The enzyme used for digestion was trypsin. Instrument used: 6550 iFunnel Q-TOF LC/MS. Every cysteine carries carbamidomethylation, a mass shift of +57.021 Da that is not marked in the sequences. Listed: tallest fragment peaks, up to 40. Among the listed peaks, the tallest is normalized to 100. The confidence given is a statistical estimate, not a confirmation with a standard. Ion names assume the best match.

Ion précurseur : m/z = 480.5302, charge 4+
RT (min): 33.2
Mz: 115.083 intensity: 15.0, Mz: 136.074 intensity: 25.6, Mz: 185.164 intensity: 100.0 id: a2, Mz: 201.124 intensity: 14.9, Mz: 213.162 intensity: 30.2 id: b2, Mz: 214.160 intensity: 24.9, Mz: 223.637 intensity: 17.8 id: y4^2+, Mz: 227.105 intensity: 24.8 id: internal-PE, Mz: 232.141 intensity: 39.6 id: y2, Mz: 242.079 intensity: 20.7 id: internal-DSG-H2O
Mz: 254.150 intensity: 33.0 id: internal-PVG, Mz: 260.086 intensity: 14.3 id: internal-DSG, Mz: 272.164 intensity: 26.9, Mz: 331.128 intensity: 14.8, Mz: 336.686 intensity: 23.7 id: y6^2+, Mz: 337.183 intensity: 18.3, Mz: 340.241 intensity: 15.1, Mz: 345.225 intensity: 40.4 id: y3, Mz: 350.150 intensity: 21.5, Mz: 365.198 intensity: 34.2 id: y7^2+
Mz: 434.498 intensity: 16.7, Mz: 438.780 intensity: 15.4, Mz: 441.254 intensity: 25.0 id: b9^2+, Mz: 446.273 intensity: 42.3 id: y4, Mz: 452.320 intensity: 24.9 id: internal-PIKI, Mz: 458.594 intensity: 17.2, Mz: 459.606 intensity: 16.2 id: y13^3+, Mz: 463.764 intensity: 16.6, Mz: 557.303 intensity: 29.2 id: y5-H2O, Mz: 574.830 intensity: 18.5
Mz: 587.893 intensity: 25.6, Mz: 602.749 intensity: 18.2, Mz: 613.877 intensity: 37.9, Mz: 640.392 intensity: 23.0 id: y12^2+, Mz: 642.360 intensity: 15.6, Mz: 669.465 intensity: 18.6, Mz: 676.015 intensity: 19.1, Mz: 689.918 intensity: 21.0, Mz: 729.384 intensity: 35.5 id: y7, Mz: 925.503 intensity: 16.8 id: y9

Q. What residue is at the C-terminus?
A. Residue: arginine (R).

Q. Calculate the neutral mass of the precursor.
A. 1918.092 Da [(m/z − 1.00728) × 4].

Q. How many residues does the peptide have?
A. It contains 19 residues.

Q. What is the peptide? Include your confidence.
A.
- VLDSGAPIKIPVGPETLGR	99%

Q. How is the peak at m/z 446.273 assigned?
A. m/z 446.273 is y4: the last 4 residues (TLGR), charge 1+.

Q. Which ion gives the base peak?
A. The identity of the m/z 185.164 peak is a2: the first 2 residues (VL), charge 1+, minus CO.

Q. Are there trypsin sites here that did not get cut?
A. Yes: after K9 (1 in all).